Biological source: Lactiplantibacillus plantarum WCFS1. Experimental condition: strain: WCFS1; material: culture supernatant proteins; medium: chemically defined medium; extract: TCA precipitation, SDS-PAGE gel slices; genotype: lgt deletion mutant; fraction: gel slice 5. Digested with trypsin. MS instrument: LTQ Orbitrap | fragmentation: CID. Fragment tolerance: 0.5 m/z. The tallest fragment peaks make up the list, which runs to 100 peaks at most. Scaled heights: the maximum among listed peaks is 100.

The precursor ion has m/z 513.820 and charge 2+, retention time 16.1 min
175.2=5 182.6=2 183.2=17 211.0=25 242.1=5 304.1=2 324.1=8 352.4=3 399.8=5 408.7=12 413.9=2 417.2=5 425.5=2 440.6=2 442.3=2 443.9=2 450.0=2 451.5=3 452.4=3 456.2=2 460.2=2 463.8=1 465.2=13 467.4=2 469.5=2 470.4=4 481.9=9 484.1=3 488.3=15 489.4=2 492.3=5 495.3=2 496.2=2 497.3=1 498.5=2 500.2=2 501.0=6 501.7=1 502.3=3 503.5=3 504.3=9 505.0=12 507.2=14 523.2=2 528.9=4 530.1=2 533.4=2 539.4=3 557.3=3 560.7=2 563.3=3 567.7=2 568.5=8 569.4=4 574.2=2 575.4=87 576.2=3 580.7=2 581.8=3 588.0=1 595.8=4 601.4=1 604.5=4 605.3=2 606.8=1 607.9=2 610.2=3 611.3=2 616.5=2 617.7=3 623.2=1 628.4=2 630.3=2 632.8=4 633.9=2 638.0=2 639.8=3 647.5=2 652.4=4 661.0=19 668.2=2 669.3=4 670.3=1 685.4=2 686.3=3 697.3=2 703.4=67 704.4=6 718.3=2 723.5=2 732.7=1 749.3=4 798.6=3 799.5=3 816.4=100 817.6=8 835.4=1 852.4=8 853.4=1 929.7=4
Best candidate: PIIKSAIER - 0.99
Modifications: none; Chemical formula: C46H83N13O13; Monoisotopic mass: 1025.6233 Da; Bond coverage: 8 of 8; Species: Lactiplantibacillus plantarum; Measured neutral mass: 1025.625 Da; Residues the ladder does not order: none
Ions assigned: 816.4 [y7], 575.4 [y5], 703.4 [y6], 211.0 [b2], 183.2 [a2], 488.3 [y4], 465.2 [y8²⁺], 505.0 [parent-H2O²⁺], 408.7 [y7²⁺], 324.1 [b3], 817.6 [y7 M+1], 852.4 [b8], 704.4 [y6 M+1], 175.2 [y1], 417.2 [y3], 929.7 [y8], 452.4 [b4], 576.2 [y5 M+1], 539.4 [b5], 557.3 [y5-H2O], 723.5 [b7], 685.4 [y6-H2O], 489.4 [y4 M+1], 853.4 [b8 M+1]